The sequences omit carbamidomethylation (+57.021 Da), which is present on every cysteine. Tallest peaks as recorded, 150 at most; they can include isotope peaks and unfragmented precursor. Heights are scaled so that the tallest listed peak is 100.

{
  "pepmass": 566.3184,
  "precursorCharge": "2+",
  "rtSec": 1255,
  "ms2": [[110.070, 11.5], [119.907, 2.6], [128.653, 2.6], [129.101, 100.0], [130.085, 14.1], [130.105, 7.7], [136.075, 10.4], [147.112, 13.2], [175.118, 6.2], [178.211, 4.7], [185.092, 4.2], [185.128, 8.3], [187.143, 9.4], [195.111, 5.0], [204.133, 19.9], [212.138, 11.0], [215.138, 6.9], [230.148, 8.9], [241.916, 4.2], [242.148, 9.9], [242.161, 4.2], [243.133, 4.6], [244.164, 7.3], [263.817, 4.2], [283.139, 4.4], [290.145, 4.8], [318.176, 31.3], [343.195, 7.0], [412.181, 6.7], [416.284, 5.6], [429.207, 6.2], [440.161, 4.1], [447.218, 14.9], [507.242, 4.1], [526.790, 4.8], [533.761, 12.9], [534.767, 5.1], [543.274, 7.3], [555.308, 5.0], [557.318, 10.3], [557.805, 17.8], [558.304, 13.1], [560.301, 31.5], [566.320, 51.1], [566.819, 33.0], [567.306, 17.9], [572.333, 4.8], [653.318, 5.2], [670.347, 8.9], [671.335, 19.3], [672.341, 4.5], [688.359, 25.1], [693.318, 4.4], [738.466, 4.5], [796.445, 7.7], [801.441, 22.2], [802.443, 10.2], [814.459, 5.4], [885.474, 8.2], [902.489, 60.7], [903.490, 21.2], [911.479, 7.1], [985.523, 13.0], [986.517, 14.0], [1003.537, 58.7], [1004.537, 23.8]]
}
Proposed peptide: KTTLQLENGK (prob. 99%)
Modified residues: none; Elemental formula: C48H86N14O17; Monoisotopic mass: 1130.6295 Da; Bonds covered: 9 of 9; Protein match: Glycoside hydrolase family 92 (Fjoh_2715, A5FGD4); Residues: 681-690; Protein's organism: Flavobacterium johnsoniae
Peaks accounted for:
y1-H2O: 129.101
y1-NH3: 130.085
y1-H2O isotope: 130.105
y1: 147.112
internal TL-CO: 187.143
y2: 204.133
b2-H2O: 212.138
internal TL: 215.138
b2: 230.148
internal LQ: 242.148
internal LE: 243.133
y3: 318.176
internal TLQ: 343.195
y4-H2O: 429.207
y4: 447.218
y5-NH3: 543.274
b5-NH3: 555.308
precursor-H2O++: 557.318
precursor-NH3++: 557.805
precursor-NH3++ isotope: 558.304
y5: 560.301
precursor++: 566.320
precursor++ isotope: 566.819
b5: 572.333
y6-H2O: 670.347
y6-NH3: 671.335
y6-NH3 isotope: 672.341
y6: 688.359
b7-H2O: 796.445
y7: 801.441
y7 isotope: 802.443
b7: 814.459
y8: 902.489
y8 isotope: 903.490
b8-NH3: 911.479
b9: 985.523
y9-NH3: 986.517
y9: 1003.537
y9 isotope: 1004.537

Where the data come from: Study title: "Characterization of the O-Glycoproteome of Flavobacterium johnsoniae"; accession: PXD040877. The biological material was derived from Flavobacterium johnsoniae UW101. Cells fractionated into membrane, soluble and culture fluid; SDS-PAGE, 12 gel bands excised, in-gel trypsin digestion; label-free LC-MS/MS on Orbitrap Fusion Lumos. Protein digestion was performed with trypsin. The experiment used Orbitrap Fusion Lumos as its mass spectrometer.